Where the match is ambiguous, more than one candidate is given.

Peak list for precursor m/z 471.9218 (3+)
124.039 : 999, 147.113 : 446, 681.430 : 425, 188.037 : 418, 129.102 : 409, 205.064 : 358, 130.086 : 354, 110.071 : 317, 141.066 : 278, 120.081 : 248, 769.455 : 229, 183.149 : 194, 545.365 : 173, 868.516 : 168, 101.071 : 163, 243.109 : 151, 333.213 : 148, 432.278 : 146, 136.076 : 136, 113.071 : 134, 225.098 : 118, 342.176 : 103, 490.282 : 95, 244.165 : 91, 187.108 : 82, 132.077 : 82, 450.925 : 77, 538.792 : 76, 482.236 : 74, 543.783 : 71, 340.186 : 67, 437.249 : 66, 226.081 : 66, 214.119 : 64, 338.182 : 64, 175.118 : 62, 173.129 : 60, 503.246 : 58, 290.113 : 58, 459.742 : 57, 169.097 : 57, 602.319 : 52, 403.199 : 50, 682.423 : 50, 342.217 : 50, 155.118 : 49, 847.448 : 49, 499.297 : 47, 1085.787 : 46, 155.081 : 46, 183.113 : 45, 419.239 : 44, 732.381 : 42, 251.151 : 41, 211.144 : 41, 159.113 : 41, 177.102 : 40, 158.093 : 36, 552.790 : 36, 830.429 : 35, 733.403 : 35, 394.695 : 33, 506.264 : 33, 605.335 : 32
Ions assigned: 147.113 y1 +K, 333.213 y3 +SV, 432.278 y4 +V, 545.365 y5 +L, 682.423 y6 +H, 769.455 y7 +S, 868.516 y8 +V, 205.064 b2 +GM[Oxidation], 129.102 y1-H2O, 130.086 y1-NH3, 490.282 y9-NH3++, 141.066 b2-CH4SO, 482.236 b5-CH4SO, 338.182 int SHL, 342.176 int VNQ, 437.249 int VSHL, 101.071 immonium Q, 110.071 immonium H
Best candidate: GM[Oxidation]VNQVSHLVSVK
Chance of being right: 99%
PTMs: oxidation on M2
Monoisotopic mass: 1412.7446 Da
Bond coverage: 8 of 12
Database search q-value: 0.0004
Precursor neutral mass: 1412.744 Da
Stretches of unproven order: G1-M2, V3-Q5, S11-V12

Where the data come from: Cleavage enzyme: trypsin. The instrument was Q Exactive. The peak lists were processed by MaxQuant, which moves fragments of known charge to their 1+ m/z.